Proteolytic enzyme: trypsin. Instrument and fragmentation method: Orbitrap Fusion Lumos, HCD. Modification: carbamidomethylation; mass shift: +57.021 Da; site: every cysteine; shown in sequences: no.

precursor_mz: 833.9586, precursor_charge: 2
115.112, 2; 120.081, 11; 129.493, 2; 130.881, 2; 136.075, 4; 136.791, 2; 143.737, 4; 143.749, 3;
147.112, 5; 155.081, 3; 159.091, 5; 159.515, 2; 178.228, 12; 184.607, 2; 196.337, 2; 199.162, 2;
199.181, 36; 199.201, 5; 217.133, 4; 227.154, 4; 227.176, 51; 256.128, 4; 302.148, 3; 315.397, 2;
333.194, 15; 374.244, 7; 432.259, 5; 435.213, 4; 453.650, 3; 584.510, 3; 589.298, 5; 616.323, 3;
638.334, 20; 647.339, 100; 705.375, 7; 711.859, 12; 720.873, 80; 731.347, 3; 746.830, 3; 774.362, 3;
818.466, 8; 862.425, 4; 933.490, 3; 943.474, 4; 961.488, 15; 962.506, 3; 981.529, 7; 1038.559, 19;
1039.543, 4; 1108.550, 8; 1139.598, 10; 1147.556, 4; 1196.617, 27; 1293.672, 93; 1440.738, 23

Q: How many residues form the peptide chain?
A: Residue count: 14.

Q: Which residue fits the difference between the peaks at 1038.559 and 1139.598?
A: The gap amounts to 101.039; the matching residue is threonine (T) at residue mass 101.048.

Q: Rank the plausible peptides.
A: IIFPGTGYLCLVWK
Match probability: 99%

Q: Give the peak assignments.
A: y11++ at 647.34, y11+ at 1293.67, y12++ at 720.87, b2+ at 227.18, a2+ at 199.18, y10+ at 1196.62, y12+ at 1440.74, y11-H2O++ at 638.33, y8+ at 1038.56, y2+ at 333.19, y12-H2O++ at 711.86, imm F at 120.08, y9+ at 1139.60, y6+ at 818.47, y5+ at 705.38, b3+ at 374.24, y7+ at 981.53, int(PGTGYL) at 589.30, y3+ at 432.26, imm W at 159.09, y1+ at 147.11, imm Y at 136.08, int(PGT) at 256.13, int(PG) at 155.08

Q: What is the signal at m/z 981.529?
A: The ion y7+ gives the peak at m/z 981.529; it corresponds to the last 7 residues (YLCLVWK), charge 1+.

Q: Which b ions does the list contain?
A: b2 and b3.

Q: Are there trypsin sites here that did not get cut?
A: None were missed.

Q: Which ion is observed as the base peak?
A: m/z 647.339 is due to y11++, that is, the last 11 residues (PGTGYLCLVWK), charge 2+.